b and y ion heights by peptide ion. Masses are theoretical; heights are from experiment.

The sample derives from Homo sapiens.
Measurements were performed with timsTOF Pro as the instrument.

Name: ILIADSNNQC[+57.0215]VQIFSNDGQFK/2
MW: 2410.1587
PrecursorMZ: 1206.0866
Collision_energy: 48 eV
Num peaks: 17
340.259 91 b(3)
479.261 61 y(4)
526.324 48 b(5)
594.288 68 y(5)
708.331 69 y(6)
727.398 62 b(7)
795.363 59 y(7)
841.441 7 b(8)
942.432 100 y(8)
969.500 53 b(9)
1055.516 8 y(9)
1129.531 58 b(10)
1183.574 61 y(10)
1228.599 34 b(11)
1282.643 41 y(11)
1356.658 13 b(12)
1469.742 39 b(13)

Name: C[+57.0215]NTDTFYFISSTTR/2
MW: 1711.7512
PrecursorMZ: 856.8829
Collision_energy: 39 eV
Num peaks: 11
275.081 100 b(2)
376.129 63 b(3)
464.246 45 y(4)
551.278 55 y(5)
592.203 44 b(5)
664.362 53 y(6)
739.272 40 b(6)
811.431 36 y(7)
902.335 40 b(7)
974.494 29 y(8)
1121.563 22 y(9)

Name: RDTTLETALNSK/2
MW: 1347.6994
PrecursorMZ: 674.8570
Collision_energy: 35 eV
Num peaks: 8
532.309 79 y(5)
587.315 20 b(5)
633.357 98 y(6)
716.357 100 b(6)
817.405 53 b(7)
888.442 85 b(8)
1001.526 52 b(9)
1115.569 77 b(10)

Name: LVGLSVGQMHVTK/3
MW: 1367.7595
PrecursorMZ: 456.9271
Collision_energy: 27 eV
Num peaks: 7
347.229 56 y(3)
484.288 57 y(4)
578.811 100 y(11)++
615.328 61 y(5)
800.408 77 y(7)
899.477 43 y(8)
986.509 25 y(9)

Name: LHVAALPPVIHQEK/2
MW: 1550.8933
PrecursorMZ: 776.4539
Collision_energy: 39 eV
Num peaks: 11
251.150 75 b(2)
421.256 74 b(4)
492.293 55 b(5)
541.273 100 y(4)
605.377 52 b(6)
654.357 54 y(5)
947.531 88 y(8)
1060.615 55 y(9)
1131.652 57 y(10)
1202.689 96 y(11)
1301.758 45 y(12)

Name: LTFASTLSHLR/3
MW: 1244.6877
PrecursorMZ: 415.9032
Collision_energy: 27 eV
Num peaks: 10
288.203 100 y(2)
425.262 56 y(3)
442.751 45 y(8)++
512.294 93 y(4)
516.285 79 y(9)++
625.378 70 y(5)
726.426 54 y(6)
734.408 36 b(7)
813.458 70 y(7)
884.495 83 y(8)

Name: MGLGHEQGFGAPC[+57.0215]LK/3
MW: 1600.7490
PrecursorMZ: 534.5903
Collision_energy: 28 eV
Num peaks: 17
420.228 54 y(3)
479.216 51 b(9)++
496.234 59 b(5)
517.280 63 y(4)
553.769 64 y(10)++
588.317 43 y(5)
622.298 37 y(11)++
645.339 94 y(6)
650.809 53 y(12)++
707.351 34 y(13)++
735.862 100 y(14)++
753.335 53 b(7)
792.407 37 y(7)
810.356 44 b(8)
849.429 47 y(8)
1014.446 54 b(10)
1106.530 56 y(10)

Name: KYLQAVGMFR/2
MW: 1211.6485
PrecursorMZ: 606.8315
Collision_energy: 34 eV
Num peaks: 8
322.187 12 y(2)
533.308 45 b(4)
609.318 68 y(5)
680.355 100 y(6)
703.414 38 b(6)
808.413 46 y(7)
921.497 50 y(8)
1084.561 81 y(9)

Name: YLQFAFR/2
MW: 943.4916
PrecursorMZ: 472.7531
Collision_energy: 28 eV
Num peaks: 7
277.155 21 b(2)
322.187 22 y(2)
393.224 38 y(3)
405.213 26 b(3)
540.293 23 y(4)
668.352 100 y(5)
781.436 40 y(6)

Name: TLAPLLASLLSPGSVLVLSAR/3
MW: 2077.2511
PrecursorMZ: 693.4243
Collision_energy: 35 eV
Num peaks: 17
329.716 70 y(6)++
333.188 50 y(3)
446.272 43 y(4)
496.313 46 b(5)
499.803 54 y(10)++
545.341 68 y(5)
658.425 100 y(6)
757.493 36 y(7)
767.466 39 b(8)
844.525 18 y(8)
848.522 40 y(17)++
880.550 39 b(9)
897.048 39 y(18)++
901.547 41 y(9)
998.599 36 y(10)
1085.631 36 y(11)
1321.773 20 b(14)

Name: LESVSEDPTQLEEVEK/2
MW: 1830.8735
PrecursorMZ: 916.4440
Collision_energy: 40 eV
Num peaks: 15
243.134 62 b(2)
330.166 100 b(3)
429.234 41 b(4)
504.266 89 y(4)
516.266 54 b(5)
633.309 23 y(5)
645.309 37 b(6)
746.393 51 y(6)
760.336 90 b(7)
874.452 40 y(7)
975.499 30 y(8)
1072.552 26 y(9)
1086.495 35 b(10)
1187.579 33 y(10)
1403.654 63 y(12)